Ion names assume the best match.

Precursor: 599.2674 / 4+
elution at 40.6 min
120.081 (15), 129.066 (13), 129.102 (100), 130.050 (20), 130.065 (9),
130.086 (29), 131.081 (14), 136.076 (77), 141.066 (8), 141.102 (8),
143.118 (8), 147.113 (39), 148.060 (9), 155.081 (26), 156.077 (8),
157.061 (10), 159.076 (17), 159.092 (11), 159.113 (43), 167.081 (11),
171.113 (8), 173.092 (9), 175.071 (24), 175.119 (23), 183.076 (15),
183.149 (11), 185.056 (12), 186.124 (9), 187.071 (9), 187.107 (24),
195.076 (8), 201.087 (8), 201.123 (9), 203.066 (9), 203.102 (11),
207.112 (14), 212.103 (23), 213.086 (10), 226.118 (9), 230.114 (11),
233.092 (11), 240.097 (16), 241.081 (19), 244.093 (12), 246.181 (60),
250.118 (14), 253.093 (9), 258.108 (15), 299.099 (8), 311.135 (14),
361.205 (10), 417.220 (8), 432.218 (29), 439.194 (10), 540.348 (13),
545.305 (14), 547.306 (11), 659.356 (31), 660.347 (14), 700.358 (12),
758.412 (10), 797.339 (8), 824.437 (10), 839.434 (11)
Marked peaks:
y1+ +K: 147.113
y2+ +V: 246.181
y3+ +D: 361.205
y5+ +SV: 547.306
b2+ +DS: 203.066
y1-H2O+: 129.102
y1-NH3+: 130.086
b2-H2O+: 185.056
b3-H2O+: 299.099
a2+: 175.071
internal ASA-H2O: 212.103
internal ASA: 230.114
internal DHSV: 439.194
immonium Y: 136.076
Call: DSNYASAVEDHYKDDHSVDVK
Confidence: fairly high, 90%
Precursor error: -0.1 ppm
Bonds covered: 5 of 20
Measured neutral mass: 2393.040 Da
Termini: one end was not made by the enzyme
Order taken from the database: D1-S2, N3-H16, S17-V18

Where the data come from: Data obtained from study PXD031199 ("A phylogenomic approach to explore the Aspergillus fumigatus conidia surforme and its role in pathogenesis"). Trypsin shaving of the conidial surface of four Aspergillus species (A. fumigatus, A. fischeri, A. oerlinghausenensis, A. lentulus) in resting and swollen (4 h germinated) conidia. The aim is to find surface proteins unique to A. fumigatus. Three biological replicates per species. Conditions of this sample: material: conidial surface peptides (trypsin shaving); medium: potato dextrose agar. The proteins had been digested by trypsin. Tandem mass spectra were obtained on Q Exactive HF.